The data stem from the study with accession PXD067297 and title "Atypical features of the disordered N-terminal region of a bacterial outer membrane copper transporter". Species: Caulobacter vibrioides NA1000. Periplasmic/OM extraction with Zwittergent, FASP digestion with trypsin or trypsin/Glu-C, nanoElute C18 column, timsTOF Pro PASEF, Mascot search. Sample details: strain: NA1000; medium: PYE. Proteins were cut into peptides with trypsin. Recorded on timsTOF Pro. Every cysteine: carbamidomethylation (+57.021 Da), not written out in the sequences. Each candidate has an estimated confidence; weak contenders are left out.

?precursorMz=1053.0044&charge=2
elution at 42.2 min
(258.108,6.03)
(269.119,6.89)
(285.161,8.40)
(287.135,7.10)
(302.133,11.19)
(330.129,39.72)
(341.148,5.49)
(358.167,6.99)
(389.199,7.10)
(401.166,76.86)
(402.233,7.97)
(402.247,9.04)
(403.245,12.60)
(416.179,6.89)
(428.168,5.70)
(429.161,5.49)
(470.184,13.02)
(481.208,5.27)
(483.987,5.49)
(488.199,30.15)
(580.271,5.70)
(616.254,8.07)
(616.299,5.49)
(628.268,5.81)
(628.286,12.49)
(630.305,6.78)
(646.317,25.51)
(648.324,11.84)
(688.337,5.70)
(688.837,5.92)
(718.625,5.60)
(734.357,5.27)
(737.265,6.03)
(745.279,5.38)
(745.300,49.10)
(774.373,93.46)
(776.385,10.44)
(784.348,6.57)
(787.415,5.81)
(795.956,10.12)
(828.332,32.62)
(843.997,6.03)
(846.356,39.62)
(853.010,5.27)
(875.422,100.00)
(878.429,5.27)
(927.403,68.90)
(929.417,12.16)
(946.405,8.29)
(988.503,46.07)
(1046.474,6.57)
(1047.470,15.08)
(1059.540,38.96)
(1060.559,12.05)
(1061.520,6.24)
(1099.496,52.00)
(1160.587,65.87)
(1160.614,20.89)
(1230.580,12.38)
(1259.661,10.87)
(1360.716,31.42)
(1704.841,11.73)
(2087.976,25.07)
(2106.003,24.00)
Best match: [Acetyl]-TDAASQETVTALTQDELNR - 0.99
PTMs: acetylation on the N-terminus | Calculated mass: 2103.9920 Da | Mass error: +1.1 ppm | Bonds covered: 13 of 18 | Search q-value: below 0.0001 | Taxon: Caulobacter vibrioides | Precursor neutral mass: 2103.994 Da | Residues whose order the peaks leave open: T1-A3, D15-E16, L17-R19
Fragment ions:
mz,ion
258.108,internal QE
287.135,internal ASQ
302.133,a3
330.129,b3
401.166,b4
402.247,y3
416.179,internal ASQE
470.184,b5-18
488.199,b5
616.254,b6
646.317,y5
745.300,b7
774.373,y6
828.332,b8-18
846.356,b8
875.422,y7
927.403,b9-18
988.503,y8
1046.474,b10
1059.540,y9
1099.496,b11-18
1160.587,y10
1230.580,b12
1259.661,y11
1360.716,y12
1704.841,y15